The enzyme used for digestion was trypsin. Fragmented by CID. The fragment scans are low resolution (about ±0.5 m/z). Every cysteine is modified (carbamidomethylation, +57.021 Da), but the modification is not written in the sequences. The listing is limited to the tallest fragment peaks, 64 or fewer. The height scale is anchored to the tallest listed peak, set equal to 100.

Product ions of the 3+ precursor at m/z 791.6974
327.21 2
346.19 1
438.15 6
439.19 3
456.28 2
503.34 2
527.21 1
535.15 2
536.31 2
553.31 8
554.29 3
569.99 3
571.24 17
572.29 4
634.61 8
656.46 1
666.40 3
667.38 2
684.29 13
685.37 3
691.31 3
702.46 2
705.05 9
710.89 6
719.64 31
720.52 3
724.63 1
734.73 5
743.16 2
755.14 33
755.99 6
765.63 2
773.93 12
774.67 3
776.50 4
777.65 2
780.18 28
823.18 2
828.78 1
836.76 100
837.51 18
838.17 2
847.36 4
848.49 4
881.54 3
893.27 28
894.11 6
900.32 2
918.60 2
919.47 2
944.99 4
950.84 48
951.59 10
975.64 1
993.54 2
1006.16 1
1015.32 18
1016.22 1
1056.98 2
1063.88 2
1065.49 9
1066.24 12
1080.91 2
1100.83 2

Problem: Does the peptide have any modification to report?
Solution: No reportable modification.

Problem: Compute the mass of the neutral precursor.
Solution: 2372.070 Da, found by subtracting 1.00728 from the m/z and multiplying the difference by 3.

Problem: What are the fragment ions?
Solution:
b(4)-H2O: 456.28
y(10)^2: 569.99
b(5)-H2O: 571.24
b(5)-H2O iso1: 572.29
y(11)^2: 634.61
b(6)-H2O: 684.29
b(6)-H2O iso1: 685.37
y(19)-H2O^3 or y(19)-NH3^3: 705.05
y(13)^2: 719.64
y(14)^2: 755.14
y(7): 776.50
y(7) iso1: 777.65
y(15)^2: 836.76
b(7)-H2O: 847.36
y(16)^2: 893.27
y(17)^2: 950.84
y(18)^2: 1015.32
y(19)^2: 1065.49

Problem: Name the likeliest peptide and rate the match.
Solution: ENTEDIYAGIEYAKGSEEVQK
How sure: 90%

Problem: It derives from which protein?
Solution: Isocitrate dehydrogenase [NADP] (icd, P39126), residues 145 to 165.